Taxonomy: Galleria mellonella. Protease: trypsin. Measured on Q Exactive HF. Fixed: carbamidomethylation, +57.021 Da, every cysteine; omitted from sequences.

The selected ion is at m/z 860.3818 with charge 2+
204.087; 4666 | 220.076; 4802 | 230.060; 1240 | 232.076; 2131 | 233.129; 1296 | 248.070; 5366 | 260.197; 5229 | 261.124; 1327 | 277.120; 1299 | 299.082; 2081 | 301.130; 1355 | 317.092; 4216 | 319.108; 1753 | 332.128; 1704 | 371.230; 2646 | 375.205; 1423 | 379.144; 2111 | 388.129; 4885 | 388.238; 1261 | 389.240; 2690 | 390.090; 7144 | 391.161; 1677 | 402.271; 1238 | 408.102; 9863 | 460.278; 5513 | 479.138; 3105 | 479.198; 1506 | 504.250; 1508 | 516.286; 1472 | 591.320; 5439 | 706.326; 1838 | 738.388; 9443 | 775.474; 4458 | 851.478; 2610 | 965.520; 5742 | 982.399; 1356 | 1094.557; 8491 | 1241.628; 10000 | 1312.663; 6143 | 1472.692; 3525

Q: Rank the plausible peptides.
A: CSCAFENIFMAELK
Certainty: 0.99
Other contenders: n/a

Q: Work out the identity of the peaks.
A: 1241.628 [y10], 408.102 [b3], 738.388 [y6], 1094.557 [y9], 390.090 [b3-H2O], 1312.663 [y11], 965.520 [y8], 460.278 [y4], 591.320 [y5], 248.070 [b2], 260.197 [y2], 220.076 [a2], 1472.692 [y12], 479.138 [b4], 389.240 [y3], 371.230 [y3-H2O], 851.478 [y7], 232.076 [CA internal], 379.144 [CAF internal], 319.108 [SCA internal], 332.128 [MAE internal], 391.161 [FEN internal], 504.250 [FENI internal], 479.198 [FMAE internal], 375.205 [NIF internal], 277.120 [FE internal], 230.060 [b2-H2O]